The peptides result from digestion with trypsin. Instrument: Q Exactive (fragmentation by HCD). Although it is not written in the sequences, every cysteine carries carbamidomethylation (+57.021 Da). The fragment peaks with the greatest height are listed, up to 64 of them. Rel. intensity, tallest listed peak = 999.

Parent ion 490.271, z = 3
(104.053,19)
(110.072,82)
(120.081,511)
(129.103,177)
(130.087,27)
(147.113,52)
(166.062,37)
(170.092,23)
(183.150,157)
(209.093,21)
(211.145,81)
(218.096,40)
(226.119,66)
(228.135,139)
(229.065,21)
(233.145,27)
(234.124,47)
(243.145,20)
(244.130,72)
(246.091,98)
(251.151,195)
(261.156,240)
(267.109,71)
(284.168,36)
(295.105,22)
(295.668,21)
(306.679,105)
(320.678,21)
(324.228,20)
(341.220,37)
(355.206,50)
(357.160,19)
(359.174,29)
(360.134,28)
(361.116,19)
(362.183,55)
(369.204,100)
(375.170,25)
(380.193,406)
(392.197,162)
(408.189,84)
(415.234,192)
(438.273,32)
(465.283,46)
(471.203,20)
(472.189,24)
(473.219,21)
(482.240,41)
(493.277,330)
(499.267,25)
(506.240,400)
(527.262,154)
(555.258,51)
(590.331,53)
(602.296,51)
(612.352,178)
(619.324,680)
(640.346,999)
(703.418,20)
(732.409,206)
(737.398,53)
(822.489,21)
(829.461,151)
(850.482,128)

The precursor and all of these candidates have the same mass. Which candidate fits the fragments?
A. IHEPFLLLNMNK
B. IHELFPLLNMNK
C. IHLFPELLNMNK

The answer is B. A count of matched b and y ions gives 11 for A, 16 for B and 10 for C.

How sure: near certain
Ion assignments: imm(M) (104.053); imm(H) (110.072); imm(F) (120.081); y1-H2O (129.103); y1-NH3 (130.087); y1 (147.113); int PL-CO (183.150); int PL (211.145); int NM-CO (218.096); int LN (228.135); y2-H2O (243.145); y2-NH3 (244.130); int NM (246.091); b2 (251.151); y2 (261.156); int HE (267.109); b5++ (320.678); int PLL (324.228); int LLN (341.220); int LNM (359.174); int NMN (360.134); b3-H2O (362.183); b6++ (369.204); y3-NH3 (375.170); b3 (380.193); y3 (392.197); y7++ (415.234); int PLLN (438.273); a4 (465.283); int LNMN (473.219); b4 (493.277); y4 (506.240); int HELF (527.262); y5-NH3 (602.296); a5 (612.352); y5 (619.324); b5 (640.346); y6 (732.409); b6 (737.398); a7 (822.489); y7 (829.461); b7 (850.482)